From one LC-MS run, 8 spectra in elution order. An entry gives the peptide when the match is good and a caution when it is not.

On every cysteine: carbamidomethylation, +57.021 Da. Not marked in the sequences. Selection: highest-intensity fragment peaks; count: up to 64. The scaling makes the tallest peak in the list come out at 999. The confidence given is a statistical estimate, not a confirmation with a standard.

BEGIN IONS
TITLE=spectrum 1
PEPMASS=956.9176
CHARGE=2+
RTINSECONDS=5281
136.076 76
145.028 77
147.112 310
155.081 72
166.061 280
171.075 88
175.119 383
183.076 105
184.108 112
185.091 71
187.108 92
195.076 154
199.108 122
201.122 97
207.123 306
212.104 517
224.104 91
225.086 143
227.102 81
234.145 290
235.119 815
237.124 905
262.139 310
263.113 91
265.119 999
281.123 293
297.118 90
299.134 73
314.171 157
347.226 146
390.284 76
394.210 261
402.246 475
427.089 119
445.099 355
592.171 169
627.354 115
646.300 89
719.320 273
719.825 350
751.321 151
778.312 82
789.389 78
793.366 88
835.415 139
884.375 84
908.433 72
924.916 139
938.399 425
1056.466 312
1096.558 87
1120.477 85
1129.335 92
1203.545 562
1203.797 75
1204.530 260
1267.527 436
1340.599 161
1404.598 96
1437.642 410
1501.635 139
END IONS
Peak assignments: b2 265.12; a2 237.12; y11-CH4SO 1203.55; y3 402.25; y11 1267.53; y13-CH4SO 1437.64; y1 175.12; y10-CH4SO 1056.47; y12-CH4SO 1340.60; y13++ 751.32; y13 1501.64; p-CH4SO++ 924.92; y12 1404.60; b5 646.30; b6 793.37; y10 1120.48; y7 789.39; immonium Y 136.08
First choice: TYFPHFD(-18.01)M(+15.99)SQGSDQVR (prob. 0.60); TYFPHFDM(+15.99)S(-18.01)QGSDQVR (prob. 0.15); TYFPHFDM(+15.99)SQGSD(-18.01)QVR (prob. 0.10)
The fragments leave the site open.

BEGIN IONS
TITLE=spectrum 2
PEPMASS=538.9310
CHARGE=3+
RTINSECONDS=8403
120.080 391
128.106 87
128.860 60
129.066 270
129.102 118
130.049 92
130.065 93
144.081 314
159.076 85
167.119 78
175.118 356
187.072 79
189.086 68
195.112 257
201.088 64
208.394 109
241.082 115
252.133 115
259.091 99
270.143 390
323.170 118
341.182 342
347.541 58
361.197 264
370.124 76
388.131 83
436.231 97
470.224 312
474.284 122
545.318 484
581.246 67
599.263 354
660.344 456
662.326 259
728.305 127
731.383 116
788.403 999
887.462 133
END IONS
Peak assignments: y7 788.40; y4 545.32; y5 660.34; b3 270.14; y1 175.12; b6 599.26; b4 341.18; b5 470.22; GA internal 129.07; y2 361.20; b2-H2O 195.11; y8 887.46; b7 728.31; y3 474.28; b4-H2O 323.17; y6 731.38; b3-H2O 252.13; EE-H2O internal 241.08; EE internal 259.09; a1 128.11; AD-CO internal 159.08; EEE internal 388.13; AD internal 187.07; EEE-H2O internal 370.12; b6-H2O 581.25; AE internal 201.09
First choice: (+42.01)-LGGAEEEVGADALWR (prob. 0.90)

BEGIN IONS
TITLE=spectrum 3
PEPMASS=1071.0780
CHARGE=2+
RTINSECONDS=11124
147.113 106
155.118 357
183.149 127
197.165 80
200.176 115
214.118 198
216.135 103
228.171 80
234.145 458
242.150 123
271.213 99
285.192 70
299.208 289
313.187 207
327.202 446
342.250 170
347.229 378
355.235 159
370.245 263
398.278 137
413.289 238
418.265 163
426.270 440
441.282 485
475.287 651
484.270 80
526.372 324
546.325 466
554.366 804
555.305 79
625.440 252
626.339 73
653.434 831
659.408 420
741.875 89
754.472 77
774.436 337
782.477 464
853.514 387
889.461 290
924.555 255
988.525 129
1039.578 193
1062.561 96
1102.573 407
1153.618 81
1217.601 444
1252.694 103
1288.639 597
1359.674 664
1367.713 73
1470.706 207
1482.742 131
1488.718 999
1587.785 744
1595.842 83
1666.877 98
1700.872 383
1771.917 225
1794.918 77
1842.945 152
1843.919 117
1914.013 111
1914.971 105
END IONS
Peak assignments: y15 1488.72; b7 653.43; b6 554.37; y16 1587.79; y14 1359.67; y5 475.29; y13 1288.64; b5 441.28; y6 546.33; b8 782.48; y2 234.15; AAAL internal 327.20; y12 1217.60; y7 659.41; y11 1102.57; b9 853.51; y17 1700.87; y3 347.23; y8 774.44; a6 526.37; y9 889.46; b3 299.21; b4 370.25; b10 924.56; a7 625.44; a5 413.29; y18 1771.92; VAAA internal 313.19; y15-H2O 1470.71; NV internal 214.12; b11 1039.58; a4 342.25; y4 418.27; AALV internal 355.24; y19 1842.95; b15 1482.74; y10 988.53; VAA internal 242.15; a2 200.18; y1 147.11; b13 1252.69; y2-H2O 216.14; a3 271.21; b17 1666.88; p-NH3++ 1062.56; b15++ 741.88; b12 1153.62; b2 228.17; b19 1794.92; b14 1367.71
First choice: KVAAALVEAAN(+0.98)NVDDLAGALSK (prob. 0.99)

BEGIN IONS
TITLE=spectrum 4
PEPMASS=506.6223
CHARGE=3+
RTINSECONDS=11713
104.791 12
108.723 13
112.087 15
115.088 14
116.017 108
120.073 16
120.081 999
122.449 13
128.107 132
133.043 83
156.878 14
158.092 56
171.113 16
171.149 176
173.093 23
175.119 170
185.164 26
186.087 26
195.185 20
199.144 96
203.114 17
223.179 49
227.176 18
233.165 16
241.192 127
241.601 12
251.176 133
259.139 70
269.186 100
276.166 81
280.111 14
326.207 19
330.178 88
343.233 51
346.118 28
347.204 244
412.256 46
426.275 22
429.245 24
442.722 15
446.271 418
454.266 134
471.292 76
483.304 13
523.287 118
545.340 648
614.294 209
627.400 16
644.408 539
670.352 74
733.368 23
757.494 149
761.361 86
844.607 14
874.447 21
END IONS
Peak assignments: immonium F 120.08; y5 545.34; y6 644.41; y4 446.27; y3 347.20; b5 614.29; VV-CO internal 171.15; y1 175.12; y7 757.49; b4 454.27; b2-H2O 251.18; a1 128.11; a2 241.19; b2 269.19; VV internal 199.14; y3-NH3 330.18; b6 761.36; immonium C(cam) 133.04; y2 276.17; y2-NH3 259.14; y1-NH3 158.09; GQC internal 346.12; GQ internal 186.09; y4-NH3 429.25; a6 733.37; AT internal 173.09; b7 874.45; b3 326.21; LG internal 171.11; immonium R-NH3 112.09
First choice: (+42.01)-LLGQCFLVVVATR (prob. 0.90)

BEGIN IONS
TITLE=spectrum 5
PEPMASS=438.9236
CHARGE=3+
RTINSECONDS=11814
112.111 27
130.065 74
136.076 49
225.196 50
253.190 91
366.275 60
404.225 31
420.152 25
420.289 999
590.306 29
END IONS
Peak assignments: b2 253.19; b3 366.28; a2 225.20; immonium Y 136.08; y3 404.23; y4 590.31; a1 112.11
First choice: (+26.02)-LLIVYPWTQR (prob. 0.40)

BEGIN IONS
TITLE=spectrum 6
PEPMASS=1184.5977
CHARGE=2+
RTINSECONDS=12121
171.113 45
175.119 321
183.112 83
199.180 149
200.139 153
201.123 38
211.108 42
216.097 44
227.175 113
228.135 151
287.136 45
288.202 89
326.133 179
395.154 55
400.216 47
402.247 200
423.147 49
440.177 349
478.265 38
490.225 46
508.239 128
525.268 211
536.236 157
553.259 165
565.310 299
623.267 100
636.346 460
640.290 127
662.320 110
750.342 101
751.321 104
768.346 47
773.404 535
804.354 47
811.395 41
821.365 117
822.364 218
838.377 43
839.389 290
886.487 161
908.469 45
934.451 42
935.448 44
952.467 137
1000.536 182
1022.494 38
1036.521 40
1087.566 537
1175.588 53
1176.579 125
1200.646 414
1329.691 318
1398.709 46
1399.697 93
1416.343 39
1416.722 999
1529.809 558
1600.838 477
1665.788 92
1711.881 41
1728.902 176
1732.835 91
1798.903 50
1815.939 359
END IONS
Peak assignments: y12 1416.72; y13 1529.81; y9 1087.57; y6 773.40; y14 1600.84; y5 636.35; y10 1200.65; y16 1815.94; b4 440.18; y1 175.12; y11 1329.69; y4 565.31; b8 839.39; b8-NH3 822.36; a5 525.27; y3 402.25; y8 1000.54; b3 326.13; y15 1728.90; b5 553.26; y7 886.49; b5-NH3 536.24; NL-CO internal 200.14; NL internal 228.14; b9 952.47; b6 640.29; b8-H2O 821.37; b7-NH3 751.32; b7-H2O 750.34; b6-NH3 623.27; y12-NH3 1399.70; b16 1732.84; y2 288.20; a2 183.11; p-H2O++ 1175.59; y16-NH3 1798.90; b4-NH3 423.15; LSQA internal 400.22; b7 768.35; y12-H2O 1398.71; y16++ 908.47; SQA internal 287.14; SQ internal 216.10; b9-NH3 935.45; b2 211.11; b9-H2O 934.45; y15-NH3 1711.88; a8 811.40; LS internal 201.12
First choice: N(-17.03)LDNLSQALSELSNLHAYNLR (prob. 0.45); NLDN(-17.03)LSQALSELSNLHAYNLR (prob. 0.25)
The fragments leave the site open.

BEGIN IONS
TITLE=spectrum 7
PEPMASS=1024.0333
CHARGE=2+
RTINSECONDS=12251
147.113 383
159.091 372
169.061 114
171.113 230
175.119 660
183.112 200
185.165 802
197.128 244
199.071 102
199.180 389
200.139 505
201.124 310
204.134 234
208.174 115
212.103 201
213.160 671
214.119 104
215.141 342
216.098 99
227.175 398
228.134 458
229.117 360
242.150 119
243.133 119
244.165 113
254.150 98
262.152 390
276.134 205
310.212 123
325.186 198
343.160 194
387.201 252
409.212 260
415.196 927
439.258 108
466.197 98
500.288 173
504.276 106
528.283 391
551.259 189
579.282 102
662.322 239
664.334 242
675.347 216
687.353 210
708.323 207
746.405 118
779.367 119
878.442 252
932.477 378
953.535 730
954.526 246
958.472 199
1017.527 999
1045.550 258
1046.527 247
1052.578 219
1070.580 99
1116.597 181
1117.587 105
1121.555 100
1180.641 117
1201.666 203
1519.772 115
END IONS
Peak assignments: y9 1017.53; b4 415.20; y9-CH4SO 953.54; b5 528.28; y1 147.11; a4 387.20; b6 675.35; y6 708.32; QVP internal 325.19; y10 1116.60; a5 500.29; VPL internal 310.21; y13 1519.77; PLVE internal 439.26; y5 579.28; y4 466.20
First choice: D(-18.01)GFLLFQQVPLVEIDGM(+15.99)K (prob. 0.85)

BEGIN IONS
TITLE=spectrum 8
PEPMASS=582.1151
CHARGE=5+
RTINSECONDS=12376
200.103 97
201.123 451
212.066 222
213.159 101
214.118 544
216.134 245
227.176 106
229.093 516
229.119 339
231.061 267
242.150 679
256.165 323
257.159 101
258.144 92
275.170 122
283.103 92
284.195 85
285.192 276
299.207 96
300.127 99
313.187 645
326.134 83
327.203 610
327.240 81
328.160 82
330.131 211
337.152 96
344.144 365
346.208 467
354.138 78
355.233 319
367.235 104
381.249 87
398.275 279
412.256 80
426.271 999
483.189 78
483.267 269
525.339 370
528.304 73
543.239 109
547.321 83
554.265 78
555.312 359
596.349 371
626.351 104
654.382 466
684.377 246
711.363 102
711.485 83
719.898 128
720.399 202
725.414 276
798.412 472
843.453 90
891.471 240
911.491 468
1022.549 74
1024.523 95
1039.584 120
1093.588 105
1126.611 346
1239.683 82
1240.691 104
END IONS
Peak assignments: b5 426.27; b3 242.15; b4 313.19; AAAL internal 327.20; NV internal 214.12; NN internal 229.09; y7 798.41; y8 911.49; y3 346.21; b7 654.38; LS internal 201.12; y5 596.35; b6 525.34; DDL internal 344.14; y10 1126.61; VE internal 229.12; AAL internal 256.17; AALV internal 355.23; a5 398.28; b8 725.41; a4 285.19; y4 483.27; DD internal 231.06; y13++ 684.38; SK internal 216.13; y17++ 891.47; VDD internal 330.13; y14++ isotope 720.40; y14++ 719.90; y2 275.17; y9 1039.58; y11 isotope 1240.69; y2-H2O 257.16; LV internal 213.16; ANN internal 300.13; AQ internal 200.10; b11 1024.52; y2-NH3 258.14; ALV internal 284.20; NNV internal 328.16; y11 1239.68; y9-NH3 1022.55
First choice: VAAALVEAANNVDDLAGALSKLSDLHAQK with an M+2 precursor (prob. 0.90); VAAALVEAAN(+0.98)NVDDLAGALSKLSDLHAQK with an M+1 precursor (prob. 0.05); VAAALVEAANN(+0.98)VDDLAGALSKLSDLHAQK with an M+1 precursor (prob. 0.05)
A deamidated peptide is hard to tell from a heavier isotope of the unmodified one.

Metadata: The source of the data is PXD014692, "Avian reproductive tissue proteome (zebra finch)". The sample was taken from Taeniopygia guttata. The study characterises the germline-restricted chromosome (GRC) of the zebra finch and tests whether GRC-linked gene paralogs are translated. Testes from seven males and ovaries from two females were analysed by gel-fractionated shotgun proteomics, searching for peptides specific to GRC-linked versus autosomal paralogs. Proteolytic enzyme: trypsin. Data were collected with HCD fragmentation on Q Exactive.